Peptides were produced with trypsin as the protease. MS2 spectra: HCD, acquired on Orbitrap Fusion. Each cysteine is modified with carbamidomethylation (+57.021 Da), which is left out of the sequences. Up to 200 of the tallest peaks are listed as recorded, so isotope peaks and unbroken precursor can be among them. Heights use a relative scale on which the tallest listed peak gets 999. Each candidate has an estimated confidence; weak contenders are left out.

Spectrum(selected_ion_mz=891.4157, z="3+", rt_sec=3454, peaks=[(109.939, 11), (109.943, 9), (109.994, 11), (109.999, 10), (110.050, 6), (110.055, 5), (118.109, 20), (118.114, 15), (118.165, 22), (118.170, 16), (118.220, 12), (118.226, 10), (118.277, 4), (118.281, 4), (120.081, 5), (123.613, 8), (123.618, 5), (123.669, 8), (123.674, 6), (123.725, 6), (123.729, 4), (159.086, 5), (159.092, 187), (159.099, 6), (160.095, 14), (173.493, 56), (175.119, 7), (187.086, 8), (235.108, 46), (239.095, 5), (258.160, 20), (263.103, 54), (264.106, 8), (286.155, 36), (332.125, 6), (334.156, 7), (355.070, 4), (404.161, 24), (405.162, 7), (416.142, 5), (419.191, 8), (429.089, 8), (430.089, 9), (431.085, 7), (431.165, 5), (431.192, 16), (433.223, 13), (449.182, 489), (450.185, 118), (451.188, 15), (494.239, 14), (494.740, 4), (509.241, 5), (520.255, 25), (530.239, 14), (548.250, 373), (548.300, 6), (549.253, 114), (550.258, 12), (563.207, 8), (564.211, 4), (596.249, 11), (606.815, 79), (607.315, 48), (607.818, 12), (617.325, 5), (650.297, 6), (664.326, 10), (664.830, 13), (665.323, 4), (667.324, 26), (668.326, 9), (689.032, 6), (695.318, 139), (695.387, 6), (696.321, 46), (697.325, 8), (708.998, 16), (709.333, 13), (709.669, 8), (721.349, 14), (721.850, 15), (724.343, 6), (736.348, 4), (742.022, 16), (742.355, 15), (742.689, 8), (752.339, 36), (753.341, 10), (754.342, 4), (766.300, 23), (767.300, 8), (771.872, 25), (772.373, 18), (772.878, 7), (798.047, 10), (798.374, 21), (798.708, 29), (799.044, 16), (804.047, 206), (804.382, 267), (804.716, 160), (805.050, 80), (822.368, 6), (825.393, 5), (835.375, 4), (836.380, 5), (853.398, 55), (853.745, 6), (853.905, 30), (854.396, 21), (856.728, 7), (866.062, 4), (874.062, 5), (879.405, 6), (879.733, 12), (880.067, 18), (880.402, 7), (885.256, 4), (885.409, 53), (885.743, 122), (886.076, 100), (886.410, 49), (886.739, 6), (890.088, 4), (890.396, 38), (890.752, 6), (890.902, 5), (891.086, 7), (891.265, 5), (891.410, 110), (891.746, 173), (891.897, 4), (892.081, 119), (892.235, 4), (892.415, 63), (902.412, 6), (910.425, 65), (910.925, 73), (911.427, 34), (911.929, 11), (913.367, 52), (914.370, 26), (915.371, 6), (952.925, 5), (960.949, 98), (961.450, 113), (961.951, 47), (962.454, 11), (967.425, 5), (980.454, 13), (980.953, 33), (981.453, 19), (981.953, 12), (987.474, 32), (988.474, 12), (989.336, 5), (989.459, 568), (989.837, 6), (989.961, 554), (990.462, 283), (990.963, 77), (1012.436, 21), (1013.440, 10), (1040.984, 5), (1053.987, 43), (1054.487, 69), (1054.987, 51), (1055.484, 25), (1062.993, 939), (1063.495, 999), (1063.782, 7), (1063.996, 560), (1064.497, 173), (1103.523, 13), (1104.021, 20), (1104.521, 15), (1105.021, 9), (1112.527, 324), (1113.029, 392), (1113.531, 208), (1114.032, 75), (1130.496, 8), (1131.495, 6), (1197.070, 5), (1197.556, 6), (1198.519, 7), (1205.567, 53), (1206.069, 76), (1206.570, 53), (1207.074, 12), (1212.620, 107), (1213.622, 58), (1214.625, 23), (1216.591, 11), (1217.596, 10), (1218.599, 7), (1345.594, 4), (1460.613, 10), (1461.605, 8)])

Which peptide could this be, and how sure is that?
1. DFWVFGTNYTNDPKPGTDEALER | 99%

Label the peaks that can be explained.
Imm-F (120.081); Imm-W (159.092); Imm-W iso1 (160.095); y1 (175.119); a2 (235.108); int(WV-CO) (258.160); b2 (263.103); b2 iso1 (264.106); int(WV) (286.155); int(FW) (334.156); int(FWV) (433.223); b3 (449.182); b3 iso1 (450.185); b3 iso2 (451.188); y9++ (494.239); y9++ iso1 (494.740); a4 (520.255); b4-H2O (530.239); b4 (548.250); b4 iso1 (549.253); b4 iso2 (550.258); y11++ (606.815); y11++ iso1 (607.315); y11++ iso2 (607.818); y5 (617.325); y12++ (664.326); y12++ iso1 (664.830); a5 (667.324); a5 iso1 (668.326); b5 (695.318); b5 iso1 (696.321); b5 iso2 (697.325); y13++ (721.349); y13++ iso1 (721.850); a6 (724.343); y20+++ (742.022); y20+++ iso1 (742.355); y20+++ iso2 (742.689); b6 (752.339); b6 iso1 (753.341); b6 iso2 (754.342); y14++ (771.872); y14++ iso1 (772.373); y14++ iso2 (772.878); y21+++ (804.047); y21+++ iso1 (804.382); y21+++ iso2 (804.716); y21+++ iso3 (805.050); b7-H2O (835.375); p-H2O+++ (885.409); p-NH3+++ (885.743); p-NH3+++ iso1 (886.076); p-NH3+++ iso2 (886.410); p-NH3+++ iso3 (886.739); p+++ (891.410); p+++ iso1 (891.746); p+++ iso2 (892.081); p+++ iso3 (892.415); y16++ (910.425); y16++ iso1 (910.925); y16++ iso2 (911.427); y16++ iso3 (911.929); y17++ (960.949); y17++ iso1 (961.450); y17++ iso2 (961.951); y17++ iso3 (962.454); b8 (967.425); y18-H2O++ (980.454); y18-NH3++ (980.953); y18-NH3++ iso1 (981.453); y18-NH3++ iso2 (981.953); y9 (987.474); y9 iso1 (988.474); y18++ (989.459); y18++ iso1 (989.961); y18++ iso2 (990.462); y18++ iso3 (990.963); y19-H2O++ (1053.987); y19-NH3++ (1054.487); y19-NH3++ iso1 (1054.987); y19-NH3++ iso2 (1055.484); y19++ (1062.993); y19++ iso1 (1063.495); y19++ iso2 (1063.996); y19++ iso3 (1064.497); y20-H2O++ (1103.523); y20-NH3++ (1104.021); y20-NH3++ iso1 (1104.521); y20-NH3++ iso2 (1105.021); y20++ (1112.527); y20++ iso1 (1113.029); y20++ iso2 (1113.531); y20++ iso3 (1114.032); b9 (1130.496); b9 iso1 (1131.495); y21++ (1205.567); y21++ iso1 (1206.069); y21++ iso2 (1206.570); y21++ iso3 (1207.074); y11 (1212.620); y11 iso1 (1213.622); y11 iso2 (1214.625); b11 (1345.594); b12 (1460.613); b12 iso1 (1461.605)